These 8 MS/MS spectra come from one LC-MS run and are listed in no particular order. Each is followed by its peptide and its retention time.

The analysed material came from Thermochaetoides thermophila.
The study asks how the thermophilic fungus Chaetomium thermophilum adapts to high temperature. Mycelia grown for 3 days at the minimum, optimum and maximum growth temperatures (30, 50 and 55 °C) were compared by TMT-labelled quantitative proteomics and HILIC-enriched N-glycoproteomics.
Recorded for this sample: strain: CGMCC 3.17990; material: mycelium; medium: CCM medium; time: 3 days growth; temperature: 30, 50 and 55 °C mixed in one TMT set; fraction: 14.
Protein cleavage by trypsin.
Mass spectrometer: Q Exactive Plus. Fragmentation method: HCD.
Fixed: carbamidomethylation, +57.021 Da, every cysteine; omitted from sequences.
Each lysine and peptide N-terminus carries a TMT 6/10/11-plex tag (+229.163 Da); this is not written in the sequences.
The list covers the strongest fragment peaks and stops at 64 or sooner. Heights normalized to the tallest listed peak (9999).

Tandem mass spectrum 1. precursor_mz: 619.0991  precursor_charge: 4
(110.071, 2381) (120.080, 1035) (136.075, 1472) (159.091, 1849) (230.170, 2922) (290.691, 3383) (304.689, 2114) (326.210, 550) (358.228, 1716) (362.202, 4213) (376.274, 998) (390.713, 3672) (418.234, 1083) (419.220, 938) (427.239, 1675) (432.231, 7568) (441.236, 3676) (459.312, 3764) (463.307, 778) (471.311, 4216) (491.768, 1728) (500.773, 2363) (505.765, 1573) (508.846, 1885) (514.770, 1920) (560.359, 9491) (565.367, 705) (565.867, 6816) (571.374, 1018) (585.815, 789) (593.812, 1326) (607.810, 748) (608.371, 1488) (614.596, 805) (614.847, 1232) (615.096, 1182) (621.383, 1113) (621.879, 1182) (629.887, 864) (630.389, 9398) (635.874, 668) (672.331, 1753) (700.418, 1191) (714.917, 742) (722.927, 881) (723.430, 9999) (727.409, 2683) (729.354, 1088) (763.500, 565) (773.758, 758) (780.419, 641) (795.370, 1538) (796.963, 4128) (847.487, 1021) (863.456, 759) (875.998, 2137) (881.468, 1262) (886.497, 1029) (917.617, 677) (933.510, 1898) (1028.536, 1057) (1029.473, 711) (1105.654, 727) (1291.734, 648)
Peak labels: 376.274: y1+ +K; 463.307: y2+ +S; 560.359: y3+ +P; 917.617: y4+ +K; 459.312: y4++; 508.846: y5++ +V; 565.867: y6++ +N; 630.389: y7++ +E; 723.430: y8++ +W; 796.963: y9++ +F; 847.487: y10++ +T; 875.998: y11++ +G; 933.510: y12++ +D; 358.228: b1+ +Q; 471.311: b2+ +L; 608.371: b3+ +H; 304.689: b3++; 362.202: b4++ +D; 780.419: b5+ +G; 390.713: b5++; 881.468: b6+ +T; 441.236: b6++; 1028.536: b7+ +F; 514.770: b7++; 607.810: b8++ +W; 672.331: b9++ +E; 729.354: b10++ +N; 621.383: y7-H2O++; 621.879: y7-NH3++; 714.917: y8-NH3++; 863.456: b6-H2O+; 432.231: b6-H2O++; 505.765: b7-H2O++; 614.596: prec-H2O++++; 614.847: prec-NH3++++; 571.374: NVK internal; 700.418: ENVK internal; 110.071: imm(H); 120.080: imm(F); 159.091: imm(W); 230.170: intact tag; 615.096: prec-NH3++++ M+1
Top hit: QLHDGTFWENVKPSK
Confidence: 0.99
Lower-ranked matches: none
tR = 20.6 min

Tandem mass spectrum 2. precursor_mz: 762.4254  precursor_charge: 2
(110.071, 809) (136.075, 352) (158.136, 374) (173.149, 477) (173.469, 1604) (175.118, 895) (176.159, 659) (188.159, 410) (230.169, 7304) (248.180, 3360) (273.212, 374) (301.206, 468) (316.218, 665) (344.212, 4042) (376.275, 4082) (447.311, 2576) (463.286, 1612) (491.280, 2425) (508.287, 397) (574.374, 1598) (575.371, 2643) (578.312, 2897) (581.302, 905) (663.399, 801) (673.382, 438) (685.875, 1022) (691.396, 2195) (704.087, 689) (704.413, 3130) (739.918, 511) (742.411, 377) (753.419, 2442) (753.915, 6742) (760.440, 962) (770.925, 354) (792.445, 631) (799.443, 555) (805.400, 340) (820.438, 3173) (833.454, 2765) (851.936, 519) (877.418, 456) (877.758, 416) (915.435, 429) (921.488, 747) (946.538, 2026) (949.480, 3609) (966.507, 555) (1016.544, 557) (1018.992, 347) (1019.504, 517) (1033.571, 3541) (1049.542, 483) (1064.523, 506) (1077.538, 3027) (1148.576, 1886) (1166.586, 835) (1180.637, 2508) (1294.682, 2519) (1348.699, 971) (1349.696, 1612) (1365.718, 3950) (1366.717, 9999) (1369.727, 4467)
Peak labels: 376.275: y1+ +K; 447.311: y2+ +A; 575.371: y3+ +Q; 704.413: y4+ +E; 833.454: y5+ +E; 946.538: y6+ +L; 1033.571: y7+ +S; 1180.637: y8+ +F; 344.212: b1+ +N; 491.280: b2+ +F; 578.312: b3+ +S; 691.396: b4+ +L; 820.438: b5+ +E; 949.480: b6+ +E; 1077.538: b7+ +Q; 1148.576: b8+ +A; 1016.544: y7-NH3+; 508.287: y7-H2O++; 673.382: b4-H2O+; 316.218: a1+; 463.286: a2+; 663.399: a4+; 792.445: a5+; 921.488: a6+; 1049.542: a7+; 753.419: prec-H2O++; 753.915: prec-NH3++; 230.169: intact tag
Top hit: NFSLEEQAK
Confidence: 0.99
Lower-ranked matches: none
tR = 19.6 min

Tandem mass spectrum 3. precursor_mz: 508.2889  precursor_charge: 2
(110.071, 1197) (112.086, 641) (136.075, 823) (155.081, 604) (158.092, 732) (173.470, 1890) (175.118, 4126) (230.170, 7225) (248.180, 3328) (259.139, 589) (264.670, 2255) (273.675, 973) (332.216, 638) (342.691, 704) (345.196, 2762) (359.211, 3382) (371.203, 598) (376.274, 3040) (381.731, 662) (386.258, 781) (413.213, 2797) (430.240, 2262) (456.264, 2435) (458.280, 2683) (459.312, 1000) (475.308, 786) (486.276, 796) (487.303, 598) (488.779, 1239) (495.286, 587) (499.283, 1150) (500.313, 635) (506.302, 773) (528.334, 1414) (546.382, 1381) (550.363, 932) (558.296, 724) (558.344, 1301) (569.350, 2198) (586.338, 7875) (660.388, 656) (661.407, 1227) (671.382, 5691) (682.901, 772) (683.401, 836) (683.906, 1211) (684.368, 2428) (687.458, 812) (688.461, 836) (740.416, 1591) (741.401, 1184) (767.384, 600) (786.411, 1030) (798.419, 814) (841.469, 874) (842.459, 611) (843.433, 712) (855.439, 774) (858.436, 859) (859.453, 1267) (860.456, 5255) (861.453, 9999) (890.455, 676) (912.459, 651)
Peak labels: 175.118: y1+ +R; 430.240: y4+ +PGT; 558.296: y5+ +Q; 671.382: y6+ +L; 345.196: b1+ +D; 458.280: b2+ +L; 586.338: b3+ +Q; 740.416: b5+ +PG; 158.092: y1-NH3+; 259.139: y2-NH3+; 413.213: y4-NH3+; 558.344: a3+; 499.283: prec-H2O++; 112.086: imm(R-NH3); 230.170: intact tag
Top hit: DLQPGTR
Confidence: 0.99
Lower-ranked matches: none
tR = 9.5 min

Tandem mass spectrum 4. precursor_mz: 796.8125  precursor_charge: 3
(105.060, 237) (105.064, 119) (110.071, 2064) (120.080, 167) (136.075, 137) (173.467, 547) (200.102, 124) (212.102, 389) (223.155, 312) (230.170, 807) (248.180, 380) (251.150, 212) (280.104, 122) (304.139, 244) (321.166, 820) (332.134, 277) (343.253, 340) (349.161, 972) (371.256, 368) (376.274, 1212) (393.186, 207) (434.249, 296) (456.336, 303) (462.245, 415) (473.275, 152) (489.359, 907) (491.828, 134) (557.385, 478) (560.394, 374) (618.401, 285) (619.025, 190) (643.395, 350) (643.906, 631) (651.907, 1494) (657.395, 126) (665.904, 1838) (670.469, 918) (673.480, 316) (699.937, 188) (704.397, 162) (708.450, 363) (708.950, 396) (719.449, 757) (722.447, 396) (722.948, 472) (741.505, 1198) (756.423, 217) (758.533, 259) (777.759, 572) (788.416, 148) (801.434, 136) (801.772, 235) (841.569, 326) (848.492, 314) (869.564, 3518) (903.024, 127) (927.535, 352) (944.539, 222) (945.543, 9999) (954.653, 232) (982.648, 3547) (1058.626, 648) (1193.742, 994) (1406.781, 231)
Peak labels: 376.274: y1+ +K; 489.359: y2+ +L; 618.401: y3+ +E; 719.449: y4+ +T; 848.492: y5+ +E; 945.543: y6+ +P; 473.275: y6++; 1058.626: y7+ +I; 1406.781: y10+ +PNH; 343.253: b1+ +L; 456.336: b2+ +L; 557.385: b3+ +T; 670.469: b4+ +L; 741.505: b5+ +A; 869.564: b6+ +Q; 982.648: b7+ +I; 1193.742: b9+ +PN; 665.904: b10++ +H; 722.447: b11++ +I; 927.535: y6-H2O+; 657.395: b10-NH3++; 841.569: a6+; 954.653: a7+; 200.102: AQ internal; 212.102: PN internal; 223.155: HI-CO internal; 251.150: HI internal; 349.161: PNH internal; 462.245: IPNH internal; 110.071: imm(H); 230.170: intact tag; 722.948: b11++ M+1
Top hit: LLTLAQIPNHIPETELK
Confidence: 0.99
Lower-ranked matches: none
tR = 30.8 min

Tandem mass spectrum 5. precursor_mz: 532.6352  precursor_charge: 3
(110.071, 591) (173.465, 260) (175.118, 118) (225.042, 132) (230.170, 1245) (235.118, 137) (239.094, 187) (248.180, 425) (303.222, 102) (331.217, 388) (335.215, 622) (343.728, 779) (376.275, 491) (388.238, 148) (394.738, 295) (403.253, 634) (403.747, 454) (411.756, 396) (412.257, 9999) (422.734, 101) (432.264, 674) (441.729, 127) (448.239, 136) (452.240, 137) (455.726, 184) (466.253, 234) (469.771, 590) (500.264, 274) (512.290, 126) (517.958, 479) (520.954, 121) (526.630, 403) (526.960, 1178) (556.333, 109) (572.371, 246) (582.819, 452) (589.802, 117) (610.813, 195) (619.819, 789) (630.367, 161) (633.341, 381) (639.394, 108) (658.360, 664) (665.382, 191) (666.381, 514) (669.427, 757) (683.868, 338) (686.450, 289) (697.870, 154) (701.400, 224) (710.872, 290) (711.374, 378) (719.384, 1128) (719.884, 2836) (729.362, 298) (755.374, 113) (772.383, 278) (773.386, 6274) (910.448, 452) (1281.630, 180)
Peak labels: 376.275: y1+ +K; 686.450: y4+ +PGR; 343.728: y4++; 412.257: y5++ +H; 469.771: y6++ +D; 582.819: y8++ +PE; 633.341: y9++ +T; 331.217: b1+ +T; 432.264: b2+ +T; 658.360: b4+ +PE; 773.386: b5+ +D; 910.448: b6+ +H; 455.726: b6++; 610.813: b9++ +PGR; 572.371: y3-NH3+; 669.427: y4-NH3+; 335.215: y4-NH3++; 403.747: y5-NH3++; 755.374: b5-H2O+; 303.222: a1+; 630.367: a4+; 526.630: prec-H2O+++; 526.960: prec-NH3+++; 235.118: HP internal; 448.239: HPGR internal; 110.071: imm(H); 230.170: intact tag
Top hit: TTPEDHPGRK
Confidence: 0.99
Lower-ranked matches: none
tR = 6.2 min

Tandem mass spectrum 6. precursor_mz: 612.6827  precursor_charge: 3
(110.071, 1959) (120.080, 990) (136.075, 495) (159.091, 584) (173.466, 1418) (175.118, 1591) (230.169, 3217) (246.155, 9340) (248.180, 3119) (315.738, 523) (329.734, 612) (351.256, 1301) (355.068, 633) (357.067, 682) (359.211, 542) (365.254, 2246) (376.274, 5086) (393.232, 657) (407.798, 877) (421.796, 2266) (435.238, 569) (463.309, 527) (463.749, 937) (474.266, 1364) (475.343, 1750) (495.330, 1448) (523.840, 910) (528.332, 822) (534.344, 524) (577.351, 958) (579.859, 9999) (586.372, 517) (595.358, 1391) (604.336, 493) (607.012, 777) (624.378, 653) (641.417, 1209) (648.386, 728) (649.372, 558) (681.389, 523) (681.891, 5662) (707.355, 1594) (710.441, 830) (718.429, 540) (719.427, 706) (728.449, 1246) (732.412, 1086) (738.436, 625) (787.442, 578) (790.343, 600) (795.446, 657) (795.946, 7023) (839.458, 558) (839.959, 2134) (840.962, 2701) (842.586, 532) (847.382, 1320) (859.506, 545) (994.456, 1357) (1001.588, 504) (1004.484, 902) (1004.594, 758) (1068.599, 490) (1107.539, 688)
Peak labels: 175.118: y1+ +R; 246.155: y2+ +A; 474.266: y4+ +ID; 847.382: y8+; 994.456: y9+ +F; 1107.539: y10+ +L; 329.734: b2++ +KA; 365.254: b3++ +A; 842.586: b4+ +L; 421.796: b4++; 495.330: b5++ +F; 523.840: b6++ +G; 624.378: b8++ +SN; 681.891: b9++ +D; 738.436: b10++ +I; 795.946: b11++ +D; 607.012: prec-NH3+++; 120.080: imm(F); 230.169: intact tag
Top hit: KAALFGSNDIDAR
Confidence: 0.99
Lower-ranked matches: none
tR = 18.9 min

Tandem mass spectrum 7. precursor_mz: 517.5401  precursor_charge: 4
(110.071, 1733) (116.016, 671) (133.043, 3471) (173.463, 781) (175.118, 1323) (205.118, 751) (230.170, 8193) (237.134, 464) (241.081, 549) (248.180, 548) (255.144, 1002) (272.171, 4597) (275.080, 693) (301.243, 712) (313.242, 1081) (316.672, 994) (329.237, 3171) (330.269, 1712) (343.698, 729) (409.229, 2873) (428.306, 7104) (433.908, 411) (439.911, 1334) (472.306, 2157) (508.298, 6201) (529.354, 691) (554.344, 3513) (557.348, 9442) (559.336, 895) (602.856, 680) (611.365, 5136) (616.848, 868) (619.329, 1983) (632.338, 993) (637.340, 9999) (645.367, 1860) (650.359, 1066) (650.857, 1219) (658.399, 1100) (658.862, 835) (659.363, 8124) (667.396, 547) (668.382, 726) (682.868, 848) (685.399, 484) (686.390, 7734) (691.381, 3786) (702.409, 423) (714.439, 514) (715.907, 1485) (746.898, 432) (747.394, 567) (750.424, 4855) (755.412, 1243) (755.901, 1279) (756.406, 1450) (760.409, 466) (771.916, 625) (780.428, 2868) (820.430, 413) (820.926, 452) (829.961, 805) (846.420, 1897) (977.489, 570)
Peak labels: 175.118: y1+ +R; 272.171: y2+ +P; 409.229: y3+ +H; 205.118: y3++; 508.298: y4+ +V; 637.340: y5+ +E; 750.424: y6+ +I; 554.344: y7++ +K; 611.365: y8++ +N; 691.381: y9++ +C; 755.901: y10++ +E; 820.430: y11++ +E; 329.237: b1+ +V; 428.306: b2+ +V; 557.348: b3+ +E; 686.390: b4+ +E; 846.420: b5+ +C; 659.363: b7++ +NK; 715.907: b8++ +I; 780.428: b9++ +E; 829.961: b10++ +V; 255.144: y2-NH3+; 619.329: y5-H2O+; 602.856: y8-NH3++; 682.868: y9-NH3++; 746.898: y10-H2O++; 747.394: y10-NH3++; 668.382: b4-H2O+; 650.359: b7-H2O++; 650.857: b7-NH3++; 771.916: b9-NH3++; 301.243: a1+; 529.354: a3+; 658.399: a4+; 237.134: VH internal; 275.080: CN internal; 472.306: NK internal; 632.338: CNK internal; 110.071: imm(H); 133.043: imm(C(cam)); 230.170: intact tag; 756.406: y10++ M+1; 820.926: y11++ M+1
Top hit: VVEECNKIEVHPR
Confidence: 0.99
Lower-ranked matches: none
tR = 13.4 min

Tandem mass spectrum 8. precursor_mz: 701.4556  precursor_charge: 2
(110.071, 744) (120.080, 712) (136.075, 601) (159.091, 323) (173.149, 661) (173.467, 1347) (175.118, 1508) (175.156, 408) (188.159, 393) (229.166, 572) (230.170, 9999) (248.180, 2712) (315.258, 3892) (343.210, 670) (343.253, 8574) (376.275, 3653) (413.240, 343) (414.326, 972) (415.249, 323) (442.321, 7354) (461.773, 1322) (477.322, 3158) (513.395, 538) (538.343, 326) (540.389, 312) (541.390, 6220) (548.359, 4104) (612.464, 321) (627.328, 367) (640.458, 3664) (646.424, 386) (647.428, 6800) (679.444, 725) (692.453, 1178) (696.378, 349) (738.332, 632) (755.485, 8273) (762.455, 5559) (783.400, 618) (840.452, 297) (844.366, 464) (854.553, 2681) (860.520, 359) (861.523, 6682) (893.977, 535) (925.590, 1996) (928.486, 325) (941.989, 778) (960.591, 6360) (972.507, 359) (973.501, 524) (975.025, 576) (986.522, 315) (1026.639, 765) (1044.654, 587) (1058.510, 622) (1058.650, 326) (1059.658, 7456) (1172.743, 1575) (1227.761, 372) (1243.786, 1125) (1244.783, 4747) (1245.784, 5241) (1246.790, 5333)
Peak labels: 376.275: y1+ +K; 477.322: y2+ +T; 548.359: y3+ +A; 647.428: y4+ +V; 762.455: y5+ +D; 861.523: y6+ +V; 960.591: y7+ +V; 1059.658: y8+ +V; 343.253: b1+ +I; 442.321: b2+ +V; 541.390: b3+ +V; 640.458: b4+ +V; 755.485: b5+ +D; 854.553: b6+ +V; 925.590: b7+ +A; 1026.639: b8+ +T; 315.258: a1+; 414.326: a2+; 513.395: a3+; 612.464: a4+; 692.453: prec-H2O++; 413.240: VVVD internal; 230.170: intact tag
Top hit: IVVVDVATK
Confidence: 0.99
Lower-ranked matches: none
tR = 24.2 min